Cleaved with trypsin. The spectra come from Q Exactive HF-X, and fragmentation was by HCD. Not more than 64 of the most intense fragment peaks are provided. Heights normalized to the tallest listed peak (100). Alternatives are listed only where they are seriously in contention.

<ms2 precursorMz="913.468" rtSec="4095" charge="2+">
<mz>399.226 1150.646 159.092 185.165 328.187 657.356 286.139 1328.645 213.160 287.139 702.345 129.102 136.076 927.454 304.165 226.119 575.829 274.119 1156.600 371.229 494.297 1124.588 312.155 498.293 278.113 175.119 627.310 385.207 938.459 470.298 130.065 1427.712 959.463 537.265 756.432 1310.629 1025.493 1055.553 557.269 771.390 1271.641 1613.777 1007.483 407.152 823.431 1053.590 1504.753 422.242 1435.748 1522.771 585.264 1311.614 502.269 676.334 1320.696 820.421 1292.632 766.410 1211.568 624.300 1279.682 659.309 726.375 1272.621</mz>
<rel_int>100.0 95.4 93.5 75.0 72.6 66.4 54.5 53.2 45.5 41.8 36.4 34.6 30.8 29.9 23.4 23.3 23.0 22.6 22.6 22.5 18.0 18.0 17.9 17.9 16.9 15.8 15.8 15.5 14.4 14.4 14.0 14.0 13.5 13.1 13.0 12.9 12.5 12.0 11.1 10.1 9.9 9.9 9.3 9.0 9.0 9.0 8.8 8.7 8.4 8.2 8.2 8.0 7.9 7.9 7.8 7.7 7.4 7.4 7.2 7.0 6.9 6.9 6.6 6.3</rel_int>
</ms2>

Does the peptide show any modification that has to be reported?
No, none to report.

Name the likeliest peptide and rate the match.
LVDAVGDTKPQPVDSWV 0.99

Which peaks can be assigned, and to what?
159.092: Imm-W; 185.165: a2; 213.160: b2; 226.119: internal-PQ; 274.119: internal-SW; 286.139: internal-VDA; 304.165: y2; 312.155: internal-PVD; 328.187: b3; 371.229: a4; 385.207: internal-VDAV; 399.226: b4; 422.242: internal-PQPV; 470.298: a5; 498.293: b5; 537.265: internal-PQPVD; 585.264: internal-PVDSW; 624.300: internal-PQPVDS; 627.310: y11-H2O++; 702.345: y6; 771.390: b8; 927.454: y8; 1055.553: y9; 1124.588: b11; 1156.600: y10; 1271.641: y11; 1310.629: y12-H2O; 1311.614: y12-NH3; 1328.645: y12; 1427.712: y13; 1435.748: b14; 1504.753: b15-H2O; 1522.771: b15; 1613.777: y15

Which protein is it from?
Splicing regulator ARVCF (Arvcf, P98203), residues 946 to 962.

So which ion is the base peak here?
The signal at m/z 399.226 is annotated b4: the first 4 residues (LVDA), charge 1+.

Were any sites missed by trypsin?
No.